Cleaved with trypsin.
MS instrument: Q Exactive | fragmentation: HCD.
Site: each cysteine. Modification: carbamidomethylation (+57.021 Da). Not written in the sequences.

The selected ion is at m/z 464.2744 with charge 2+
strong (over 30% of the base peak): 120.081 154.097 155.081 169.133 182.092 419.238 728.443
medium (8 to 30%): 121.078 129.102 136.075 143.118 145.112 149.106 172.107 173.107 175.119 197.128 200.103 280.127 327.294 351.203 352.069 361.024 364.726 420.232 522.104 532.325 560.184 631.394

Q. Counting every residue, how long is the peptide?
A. 8 residues long.

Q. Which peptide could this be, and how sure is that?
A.
- QAPVLPFR: 99%

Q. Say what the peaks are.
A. 120.081: F immonium, 169.133: internal PV-CO, 172.107: a2, 175.119: y1, 182.092: b2-H2O, 197.128: internal PV, 200.103: b2, 280.127: b3-NH3, 364.726: y6++, 419.238: y3, 532.325: y4, 631.394: y5, 728.443: y6

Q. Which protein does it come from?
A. 2-C-methyl-D-erythritol 2,4-cyclodiphosphate synthase (LOC112280433, A0A2K1KV37), residues 89 to 96.

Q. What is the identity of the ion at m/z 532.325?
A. Peak at m/z 532.325, assigned y4: the last 4 residues (LPFR), charge 1+.